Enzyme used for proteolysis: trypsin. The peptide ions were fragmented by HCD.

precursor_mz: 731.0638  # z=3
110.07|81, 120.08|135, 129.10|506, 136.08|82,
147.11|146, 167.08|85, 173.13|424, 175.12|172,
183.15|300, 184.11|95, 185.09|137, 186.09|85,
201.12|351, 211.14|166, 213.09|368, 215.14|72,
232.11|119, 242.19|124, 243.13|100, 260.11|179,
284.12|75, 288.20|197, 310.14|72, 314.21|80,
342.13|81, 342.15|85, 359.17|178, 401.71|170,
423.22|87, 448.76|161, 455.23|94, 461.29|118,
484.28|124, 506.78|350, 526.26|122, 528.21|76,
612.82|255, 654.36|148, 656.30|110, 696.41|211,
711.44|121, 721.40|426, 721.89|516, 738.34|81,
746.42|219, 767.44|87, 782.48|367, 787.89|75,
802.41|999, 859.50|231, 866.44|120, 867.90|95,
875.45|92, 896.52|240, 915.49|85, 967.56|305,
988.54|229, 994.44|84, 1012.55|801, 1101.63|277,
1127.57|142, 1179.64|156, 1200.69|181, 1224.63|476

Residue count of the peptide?
20 residues long.

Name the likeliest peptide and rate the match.
SLLKPTAANAPDPLPEDWKK
Estimated probability: 99%

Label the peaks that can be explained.
m/z 129.10: y(1)-H2O
m/z 147.11: y(1)
m/z 173.13: a(2)
m/z 183.15: int. PL-CO
m/z 185.09: int. PD-CO
m/z 186.09: int. AN
m/z 201.12: b(2)
m/z 211.14: int. PL
m/z 213.09: int. PD
m/z 242.19: int. LK
m/z 284.12: int. APD
m/z 310.14: int. PDP
m/z 314.21: b(3)
m/z 342.13: int. PED
m/z 401.71: y(6)++
m/z 423.22: int. PDPL
m/z 448.76: b(9)++
m/z 455.23: int. PTAAN
m/z 461.29: y(3)
m/z 484.28: b(10)++
m/z 506.78: y(8)++
m/z 526.26: int. PTAANA
m/z 528.21: int. PEDW
m/z 612.82: y(10)++
m/z 656.30: int. PEDWK
m/z 711.44: b(7)
m/z 782.48: b(8)
m/z 802.41: y(6)
m/z 866.44: y(16)-H2O++
m/z 875.45: y(16)++
m/z 896.52: b(9)
m/z 915.49: y(7)
m/z 967.56: b(10)
m/z 1012.55: y(8)
m/z 1127.57: y(9)
m/z 1179.64: b(12)
m/z 1224.63: y(10)

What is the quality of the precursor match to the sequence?
A theoretical m/z of 731.0634 puts the error at +0.5 ppm.

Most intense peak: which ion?
Peak at m/z 802.41, assigned y(6): the last 6 residues (PEDWKK), charge 1+.

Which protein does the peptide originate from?
Serine/threonine-protein kinase LMTK2 (LMTK2, Q8IWU2), residues 1332 to 1351.

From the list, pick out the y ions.
y1, y3, y6, y7, y8, y9, y10 and y16.